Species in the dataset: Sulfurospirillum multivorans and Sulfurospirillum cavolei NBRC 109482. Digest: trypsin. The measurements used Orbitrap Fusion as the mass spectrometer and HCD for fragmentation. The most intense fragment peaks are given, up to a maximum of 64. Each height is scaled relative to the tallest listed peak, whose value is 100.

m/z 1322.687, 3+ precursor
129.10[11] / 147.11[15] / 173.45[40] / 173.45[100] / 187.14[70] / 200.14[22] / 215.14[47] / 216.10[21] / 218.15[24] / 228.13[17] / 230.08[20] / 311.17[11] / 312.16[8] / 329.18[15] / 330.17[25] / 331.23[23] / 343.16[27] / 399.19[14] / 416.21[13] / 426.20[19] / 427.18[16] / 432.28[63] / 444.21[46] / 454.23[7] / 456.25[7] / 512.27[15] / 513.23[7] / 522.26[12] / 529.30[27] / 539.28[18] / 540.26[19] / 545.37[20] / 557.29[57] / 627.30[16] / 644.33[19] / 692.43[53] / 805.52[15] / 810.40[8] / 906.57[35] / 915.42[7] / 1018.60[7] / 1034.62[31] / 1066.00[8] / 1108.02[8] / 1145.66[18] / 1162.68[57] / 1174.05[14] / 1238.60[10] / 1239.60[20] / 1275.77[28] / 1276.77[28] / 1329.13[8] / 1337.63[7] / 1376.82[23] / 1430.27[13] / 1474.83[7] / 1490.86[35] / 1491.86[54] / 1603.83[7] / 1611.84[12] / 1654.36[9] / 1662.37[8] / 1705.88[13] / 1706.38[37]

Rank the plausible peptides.
TLDNLSTTFDSLIDHSNTTATNINTIQQTIFITLAK
How sure: 0.99

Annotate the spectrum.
[(187.14, "a2"), (432.28, "y4"), (1162.68, "y10"), (557.29, "b5"), (1491.86, "y13 M+1"), (692.43, "y6"), (215.14, "b2"), (444.21, "b4"), (906.57, "y8"), (1490.86, "y13"), (1034.62, "y9"), (1276.77, "y11 M+1"), (1275.77, "y11"), (529.30, "a5"), (343.16, "int(LDN)"), (330.17, "b3"), (218.15, "y2"), (1376.82, "y12"), (331.23, "y3"), (200.14, "y2-H2O"), (216.10, "int(NT)"), (545.37, "y5"), (230.08, "int(DN)"), (540.26, "b5-NH3"), (426.20, "b4-H2O"), (644.33, "b6"), (539.28, "b5-H2O"), (1145.66, "y10-NH3"), (228.13, "int(NL)"), (627.30, "b6-NH3"), (427.18, "b4-NH3"), (147.11, "y1"), (329.18, "int(TNI)"), (805.52, "y7"), (416.21, "a4"), (311.17, "int(TNI-H2O)"), (129.10, "y1-H2O"), (1238.60, "b23²⁺"), (1066.00, "b20-NH3²⁺"), (312.16, "b3-H2O"), (1337.63, "b25-NH3²⁺"), (456.25, "int(LDNL)")]

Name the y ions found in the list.
y1, y2, y3, y4, y5, y6, y7, y8, y9, y10, y11, y12 and y13.

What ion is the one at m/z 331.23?
The peak at m/z 331.23 is the ion y3, which here means the last 3 residues (LAK), charge 1+.